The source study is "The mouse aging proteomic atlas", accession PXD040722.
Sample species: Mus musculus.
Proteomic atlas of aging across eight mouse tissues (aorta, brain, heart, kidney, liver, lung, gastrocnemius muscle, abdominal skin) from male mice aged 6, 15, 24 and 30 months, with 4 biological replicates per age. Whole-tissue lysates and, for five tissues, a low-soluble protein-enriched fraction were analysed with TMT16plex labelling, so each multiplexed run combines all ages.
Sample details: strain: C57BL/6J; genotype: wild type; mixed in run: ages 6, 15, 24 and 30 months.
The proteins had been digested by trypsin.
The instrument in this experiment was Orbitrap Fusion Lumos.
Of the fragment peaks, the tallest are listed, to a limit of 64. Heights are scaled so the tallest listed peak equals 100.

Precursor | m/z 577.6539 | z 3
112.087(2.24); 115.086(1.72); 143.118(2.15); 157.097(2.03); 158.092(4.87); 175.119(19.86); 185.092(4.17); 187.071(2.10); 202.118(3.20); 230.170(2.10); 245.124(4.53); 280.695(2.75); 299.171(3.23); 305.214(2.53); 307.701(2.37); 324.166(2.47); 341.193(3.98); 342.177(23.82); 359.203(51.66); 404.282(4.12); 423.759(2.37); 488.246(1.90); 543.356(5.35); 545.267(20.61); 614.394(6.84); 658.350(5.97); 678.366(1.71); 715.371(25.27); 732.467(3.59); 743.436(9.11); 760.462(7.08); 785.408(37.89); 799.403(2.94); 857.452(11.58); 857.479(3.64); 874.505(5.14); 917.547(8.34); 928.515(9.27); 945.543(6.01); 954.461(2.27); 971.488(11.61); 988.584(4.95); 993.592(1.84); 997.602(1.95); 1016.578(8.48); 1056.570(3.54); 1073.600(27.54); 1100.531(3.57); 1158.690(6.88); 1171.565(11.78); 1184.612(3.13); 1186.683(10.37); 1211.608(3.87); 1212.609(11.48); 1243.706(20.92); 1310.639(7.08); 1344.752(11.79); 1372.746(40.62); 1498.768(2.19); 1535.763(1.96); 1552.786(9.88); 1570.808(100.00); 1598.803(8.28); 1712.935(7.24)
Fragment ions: 112.087: imm(R-NH3), 157.097: internal PS-CO, 158.092: y1-NH3, 175.119: y1, 185.092: internal PS, 187.071: internal GE, 245.124: y2-NH3, 280.695: b2^2+, 299.171: internal AGIG, 305.214: tag ion, 307.701: b3-NH3^2+, 341.193: y3-H2O, 342.177: y3-NH3, 359.203: y3, 404.282: b1, 488.246: y4, 543.356: b2-NH3, 545.267: y5, 614.394: b3-NH3, 658.350: y6, 678.366: b11-NH3^2+, 715.371: y7, 732.467: a4, 743.436: b4-NH3, 760.462: b4, 857.452: y9, 857.479: b5-NH3, 874.505: b5, 917.547: a6, 928.515: b6-NH3, 945.543: b6, 954.461: y10-NH3, 971.488: y10, 988.584: a7, 1016.578: b7, 1056.570: b8-NH3, 1073.600: b8, 1100.531: y11, 1158.690: a9, 1171.565: y12, 1186.683: b9, 1243.706: b10, 1310.639: y13-NH3, 1344.752: a11, 1372.746: b11
Peptide candidates:
  [TMTpro]-VRAENAAGIGEPSR - 99%
Chemical formula: C66[13C]7H124N22[15N]2O24
Calculated mass: 1729.9396 Da
Error: +0.2 ppm
Backbone bonds with an ion: 12 of 13
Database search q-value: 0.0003
Organism: Mus musculus
Precursor neutral mass: 1729.940 Da
Stretches of unproven order: P12-S13